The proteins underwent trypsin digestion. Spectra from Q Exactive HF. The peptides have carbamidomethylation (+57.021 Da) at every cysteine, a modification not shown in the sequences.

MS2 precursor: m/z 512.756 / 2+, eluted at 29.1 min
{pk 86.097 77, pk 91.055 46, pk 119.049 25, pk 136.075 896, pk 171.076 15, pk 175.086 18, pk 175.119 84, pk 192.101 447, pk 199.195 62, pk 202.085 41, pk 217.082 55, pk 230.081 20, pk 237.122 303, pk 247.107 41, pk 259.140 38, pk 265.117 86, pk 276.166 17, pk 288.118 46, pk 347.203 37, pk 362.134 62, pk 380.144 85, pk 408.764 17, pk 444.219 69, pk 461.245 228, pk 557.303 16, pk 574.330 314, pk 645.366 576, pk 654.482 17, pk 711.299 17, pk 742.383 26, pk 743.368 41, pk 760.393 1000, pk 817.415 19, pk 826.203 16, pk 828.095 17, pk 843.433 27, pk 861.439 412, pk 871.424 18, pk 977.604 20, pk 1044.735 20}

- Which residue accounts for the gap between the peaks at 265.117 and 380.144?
  The residue mass of aspartate (D) is 115.027, which matches the gap of 115.027.

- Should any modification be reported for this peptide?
  No, none.

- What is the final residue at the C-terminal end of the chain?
  Arginine, i.e. R.

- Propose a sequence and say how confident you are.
  YTDALNATR
Chance of being right: 0.99

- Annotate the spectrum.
  175.119 = y1; 276.166 = y2; 347.203 = y3; 461.245 = y4; 574.330 = y5; 645.366 = y6; 760.393 = y7; 861.439 = y8; 265.117 = b2; 380.144 = b3; 259.140 = y2-NH3; 444.219 = y4-NH3; 557.303 = y5-NH3; 742.383 = y7-H2O; 743.368 = y7-NH3; 843.433 = y8-H2O; 247.107 = b2-H2O; 362.134 = b3-H2O; 237.122 = a2; 217.082 = internal TD; 288.118 = internal TDA; 86.097 = immonium L/I; 136.075 = immonium Y

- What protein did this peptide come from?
  Heat shock protein HSP60, putative (A0A3Q0KC41), residues 419 to 427.

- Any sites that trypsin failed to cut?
  The peptide contains none.